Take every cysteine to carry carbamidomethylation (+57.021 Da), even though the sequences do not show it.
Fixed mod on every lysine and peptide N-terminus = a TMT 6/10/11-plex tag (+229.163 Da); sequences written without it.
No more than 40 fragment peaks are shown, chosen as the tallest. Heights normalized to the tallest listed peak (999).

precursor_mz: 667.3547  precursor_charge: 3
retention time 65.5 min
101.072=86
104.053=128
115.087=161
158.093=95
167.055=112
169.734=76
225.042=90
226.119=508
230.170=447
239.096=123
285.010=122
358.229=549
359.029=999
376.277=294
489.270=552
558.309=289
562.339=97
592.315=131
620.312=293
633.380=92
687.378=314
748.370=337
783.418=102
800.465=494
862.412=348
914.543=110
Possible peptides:
1) QMMQNPQILAALQER [0.99]
PTMs: only the fixed ones; Precursor error: -6.2 ppm; Cleavages seen: 7 of 14; Order taken from the database: P6-I8, A10-R15
Peaks accounted for: 101.07 (Imm-Q), 104.05 (Imm-M), 158.09 (y1-NH3), 226.12 (PQ internal), 230.17 (tag ion), 358.23 (b1), 489.27 (b2), 592.32 (a3), 620.31 (b3), 687.38 (y6), 748.37 (b4), 800.47 (y7), 862.41 (b5)

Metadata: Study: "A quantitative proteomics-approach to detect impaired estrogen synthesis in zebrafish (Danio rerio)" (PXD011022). Sample: Danio rerio. The sample: material: testis; time: 21 days exposure. The digest was prepared with trypsin. Tandem mass spectra were obtained on Q Exactive.